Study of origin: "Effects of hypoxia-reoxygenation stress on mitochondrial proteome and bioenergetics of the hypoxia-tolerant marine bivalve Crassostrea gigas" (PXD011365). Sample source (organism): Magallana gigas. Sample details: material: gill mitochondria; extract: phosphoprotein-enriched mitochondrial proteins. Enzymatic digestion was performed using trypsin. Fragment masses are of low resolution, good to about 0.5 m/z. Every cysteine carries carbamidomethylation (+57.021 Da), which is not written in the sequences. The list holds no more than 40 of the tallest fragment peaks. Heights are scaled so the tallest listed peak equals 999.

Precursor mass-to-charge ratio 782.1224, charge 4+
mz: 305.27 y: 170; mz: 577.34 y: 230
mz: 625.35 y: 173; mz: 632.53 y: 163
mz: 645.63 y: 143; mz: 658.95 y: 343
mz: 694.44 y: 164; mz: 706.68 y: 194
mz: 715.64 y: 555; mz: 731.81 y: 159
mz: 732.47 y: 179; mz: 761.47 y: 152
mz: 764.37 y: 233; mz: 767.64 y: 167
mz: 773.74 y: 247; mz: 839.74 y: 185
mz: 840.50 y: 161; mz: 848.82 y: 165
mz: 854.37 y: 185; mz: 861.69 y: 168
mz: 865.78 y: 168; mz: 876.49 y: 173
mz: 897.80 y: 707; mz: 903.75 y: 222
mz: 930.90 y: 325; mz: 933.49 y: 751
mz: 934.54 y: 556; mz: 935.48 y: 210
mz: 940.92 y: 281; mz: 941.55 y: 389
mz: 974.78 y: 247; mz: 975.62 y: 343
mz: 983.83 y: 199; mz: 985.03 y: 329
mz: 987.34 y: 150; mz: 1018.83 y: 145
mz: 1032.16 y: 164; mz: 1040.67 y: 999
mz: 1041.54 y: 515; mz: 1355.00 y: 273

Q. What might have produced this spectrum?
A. GVDGFHVQNAQYLYEDENLGDETLITGK, very high

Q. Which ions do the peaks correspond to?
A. 305.27 = y3 +TGK; 632.53 = y6 +TLI; 761.47 = y7 +E; 876.49 = y8 +D; 933.49 = y9 +G; 645.63 = y12++ +ENL; 767.64 = y14++ +ED; 848.82 = y15++ +Y; 987.34 = y17++ +YL; 577.34 = b11++; 658.95 = b12++ +Y; 715.64 = b13++ +L; 861.69 = b15++ +YE; 983.83 = b17++ +DE; 1040.67 = b18++ +N; 1355.00 = b24++; 934.54 = y9 isotope

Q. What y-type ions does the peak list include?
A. y3, y6, y7, y8, y9, y12, y14, y15 and y17.